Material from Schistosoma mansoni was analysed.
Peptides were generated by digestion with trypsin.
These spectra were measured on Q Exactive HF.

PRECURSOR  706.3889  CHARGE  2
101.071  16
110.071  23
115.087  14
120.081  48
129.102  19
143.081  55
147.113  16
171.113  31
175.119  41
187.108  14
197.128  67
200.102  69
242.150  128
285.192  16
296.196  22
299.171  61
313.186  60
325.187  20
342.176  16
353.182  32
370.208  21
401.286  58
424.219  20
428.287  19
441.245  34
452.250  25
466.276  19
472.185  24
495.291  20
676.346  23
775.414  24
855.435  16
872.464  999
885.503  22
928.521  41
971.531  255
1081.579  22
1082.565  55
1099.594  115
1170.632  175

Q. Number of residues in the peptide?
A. Length: 13 residues.

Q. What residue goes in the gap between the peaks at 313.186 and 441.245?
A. gap=128.059; residue=glutamine (Q); residue mass=128.059

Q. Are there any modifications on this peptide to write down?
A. Yes, this peptide has carbamidomethylation on C9.

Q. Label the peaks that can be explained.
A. immonium Q = 101.071, a(2) = 115.087, b(2) = 143.081, AV internal = 171.113, y(1) = 175.119, VP internal = 197.128, AQ internal = 200.102, b(3) = 242.150, a(4) = 285.192, VPV internal = 296.196, VAQ internal = 299.171, b(4) = 313.186, QVP internal = 325.187, AVAQ internal = 370.208, y(3) = 401.286, b(5)-17 = 424.219, b(5) = 441.245, PVC[+57.0215]D internal = 472.185, y(5) = 676.346, y(6) = 775.414, y(7)-17 = 855.435, y(7) = 872.464, y(8) = 971.531, y(9)-18 = 1081.579, y(9)-17 = 1082.565, y(9) = 1099.594, y(10) = 1170.632

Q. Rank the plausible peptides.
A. {"AAVAQVPVC[+57.0215]DLIR": 0.99}

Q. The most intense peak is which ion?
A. The ion y(7) gives the peak at m/z 872.464; it corresponds to the last 7 residues (PVCDLIR), charge 1+.

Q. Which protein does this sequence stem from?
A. Prolyl endopeptidase (W8GKU3), residues 575 to 587.

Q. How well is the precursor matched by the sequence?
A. Theoretical m/z 706.3899; mass error -1.5 ppm.